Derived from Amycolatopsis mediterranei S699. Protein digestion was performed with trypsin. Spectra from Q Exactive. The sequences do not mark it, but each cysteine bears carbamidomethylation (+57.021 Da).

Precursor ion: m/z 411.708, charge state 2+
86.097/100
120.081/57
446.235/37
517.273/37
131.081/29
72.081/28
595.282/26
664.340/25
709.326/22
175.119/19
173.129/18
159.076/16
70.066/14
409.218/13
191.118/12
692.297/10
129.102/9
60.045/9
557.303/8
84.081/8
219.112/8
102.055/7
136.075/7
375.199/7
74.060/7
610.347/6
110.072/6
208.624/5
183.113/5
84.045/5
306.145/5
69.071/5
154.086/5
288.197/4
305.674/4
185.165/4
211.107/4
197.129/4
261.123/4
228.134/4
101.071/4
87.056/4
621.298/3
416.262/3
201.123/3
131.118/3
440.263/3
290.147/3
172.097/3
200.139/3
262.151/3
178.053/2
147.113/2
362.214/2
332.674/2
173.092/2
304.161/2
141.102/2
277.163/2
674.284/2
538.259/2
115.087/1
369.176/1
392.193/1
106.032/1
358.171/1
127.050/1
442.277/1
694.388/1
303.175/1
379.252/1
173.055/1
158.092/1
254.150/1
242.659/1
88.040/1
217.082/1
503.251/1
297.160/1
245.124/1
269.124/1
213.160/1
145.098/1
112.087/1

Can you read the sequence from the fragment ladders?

The precursor ion (m/z 411.708, charge 2+) has a neutral mass of 821.401 Da.

Reading the y ions from the C-terminus, with water plus a proton (19.018) as the start:
y1 175.119: +156.101 = R
y2 304.161: +129.042 = E
y3 375.199: +71.038 = A
y4 446.235: +71.036 = A
y5 517.273: +71.038 = A
y6 664.340: +147.067 = F
Delta (MH+ - last y): 158.07 = possibly A + S, or G + T (order not shown)

Start at 1.007 (a proton) and follow the b series from the N-terminus:
b2 159.076: +158.069 = possibly A + S, or G + T (order not shown)
b3 306.145: +147.069 = F

That gives [gap 158.069]FAAAER; these steps do not settle the rest.

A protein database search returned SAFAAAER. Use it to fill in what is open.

SA weighs 158.069, for the gap of 158.069.
Calculated mass 821.403 Da; observed 821.401 Da.

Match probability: 0.99
Explained peaks: {"60.045": "a1", "84.045": "imm. E-18", "102.055": "imm. E", "112.087": "imm. R-17", "120.081": "imm. F", "131.081": "a2", "158.092": "y1-17", "159.076": "b2", "175.119": "y1", "290.147": "int. AFA", "304.161": "y2", "306.145": "b3", "332.674": "y6(2+)", "358.171": "y3-17", "375.199": "y3", "446.235": "y4", "517.273": "y5", "664.340": "y6"}